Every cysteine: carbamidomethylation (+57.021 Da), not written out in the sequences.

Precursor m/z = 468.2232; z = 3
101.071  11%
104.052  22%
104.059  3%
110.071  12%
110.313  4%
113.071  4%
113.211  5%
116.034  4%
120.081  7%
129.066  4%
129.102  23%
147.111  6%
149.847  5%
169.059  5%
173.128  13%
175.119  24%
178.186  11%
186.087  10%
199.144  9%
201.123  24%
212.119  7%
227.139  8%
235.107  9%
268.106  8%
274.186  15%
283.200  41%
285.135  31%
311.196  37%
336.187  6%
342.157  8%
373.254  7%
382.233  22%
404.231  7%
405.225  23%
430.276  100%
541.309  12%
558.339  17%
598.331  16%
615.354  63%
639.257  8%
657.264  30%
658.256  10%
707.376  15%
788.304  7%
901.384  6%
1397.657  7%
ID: FHGEEGMGQGVVR
P(correct): 99%
Lower-ranked matches: none
Modified residues: none; Molecular formula: C59H91N19O19S; Theoretical neutral mass: 1401.6459 Da; Intensity explained: 57%; Observed mass: 1401.648 Da
Peak assignments: 175.119 y1; 274.186 y2; 373.254 y3; 430.276 y4; 558.339 y5; 615.354 y6; 285.135 b2; 342.157 b3; 657.264 b6; 788.304 b7; 541.309 y5-17; 598.331 y6-17; 639.257 b6-18; 186.087 internal GQ; 199.144 internal VV; 101.071 imm Q; 104.052 imm M; 110.071 imm H; 120.081 imm F

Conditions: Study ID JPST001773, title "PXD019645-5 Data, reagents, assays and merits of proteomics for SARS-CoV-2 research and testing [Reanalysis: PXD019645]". Protease: trypsin. Data were collected on Orbitrap Fusion Lumos.